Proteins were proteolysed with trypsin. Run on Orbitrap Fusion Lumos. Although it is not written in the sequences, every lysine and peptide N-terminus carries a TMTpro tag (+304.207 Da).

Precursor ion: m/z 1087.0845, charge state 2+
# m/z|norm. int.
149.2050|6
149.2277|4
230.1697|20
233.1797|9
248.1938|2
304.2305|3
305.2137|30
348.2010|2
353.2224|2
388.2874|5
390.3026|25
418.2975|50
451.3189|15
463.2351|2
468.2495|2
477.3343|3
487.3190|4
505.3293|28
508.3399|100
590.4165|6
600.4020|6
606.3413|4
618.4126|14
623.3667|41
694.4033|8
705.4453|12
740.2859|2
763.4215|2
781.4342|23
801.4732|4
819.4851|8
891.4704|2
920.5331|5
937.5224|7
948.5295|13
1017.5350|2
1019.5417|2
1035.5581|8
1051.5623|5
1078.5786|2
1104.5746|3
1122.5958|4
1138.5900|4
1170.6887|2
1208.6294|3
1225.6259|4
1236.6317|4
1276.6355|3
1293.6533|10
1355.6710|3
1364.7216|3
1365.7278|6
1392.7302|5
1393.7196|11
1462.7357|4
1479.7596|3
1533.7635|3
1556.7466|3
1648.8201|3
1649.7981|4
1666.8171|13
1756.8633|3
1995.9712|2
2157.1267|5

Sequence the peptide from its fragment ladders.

Precursor neutral mass is 2172.154 Da (m/z 1087.0845, charge state 2+).

Stepping through the y ions from the C-terminus, beginning from water plus a proton (19.018):
y1 451.3189: +432.3011 = K(+304.21)
y2 508.3399: +57.0210 = G
y3 623.3667: +115.0268 = tentatively D
y4 694.4033: +71.0366 = A
y5 781.4342: +87.0309 = S
y(n) 937.5224: +156.0882 = a mass that would fit R, or G + V
y(n) 1051.5623: +114.0399 = N
y(n) 1138.5900: +87.0277 = S
y(n) 1225.6259: +87.0359 = S
Subtracting the last y ion from MH+: 947.54 = residues left unassigned

b fragments, read from the N-terminus, starting with one proton (1.007):
b1 418.2975: +417.2902 = L/I with the terminal +304.21
b2 505.3293: +87.0318 = S
b3 618.4126: +113.0833 = L/I
b4 705.4453: +87.0327 = S
b5 819.4851: +114.0398 = N
b6 948.5295: +129.0444 = E
b7 1035.5581: +87.0286 = S
b8 1122.5958: +87.0377 = S
b9 1236.6317: +114.0359 = N
b10 1293.6533: +57.0216 = G
b11 1392.7302: +99.0769 = V
b12 1479.7596: +87.0294 = S

What the steps support is LSLSNESSNGVSA<115.0268>GK; they leave the rest open. I and L are not distinguished.

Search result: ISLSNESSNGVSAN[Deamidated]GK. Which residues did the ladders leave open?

N[Deamidated] accounts for the 115.0268 gap (calc. 115.027).
Whole peptide: calculated 2172.152 Da, measured 2172.154.

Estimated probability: 99%
Fragment annotation: y2 at 508.3399, b1 at 418.2975, y3 at 623.3667, intact tag at 305.2137, b2 at 505.3293, a1 at 390.3026, y5 at 781.4342, y1 at 451.3189, b3 at 618.4126, b6 at 948.5295, b4 at 705.4453, b10 at 1293.6533, b5 at 819.4851, y4 at 694.4033, b7 at 1035.5581, y7 at 937.5224, b3-H2O at 600.4020, a3 at 590.4165, a6 at 920.5331, b11 at 1392.7302, y8 at 1051.5623, y9 at 1138.5900, b9 at 1236.6317, b2-H2O at 487.3190, b12-NH3 at 1462.7357, b8 at 1122.5958, y10 at 1225.6259, y3-NH3 at 606.3413, b5-H2O at 801.4732, a2 at 477.3343, b13-NH3 at 1533.7635, b10-NH3 at 1276.6355, b12 at 1479.7596, a11 at 1364.7216, b8-H2O at 1104.5746, y5-H2O at 763.4215, precursor-NH3^2 at 1078.5786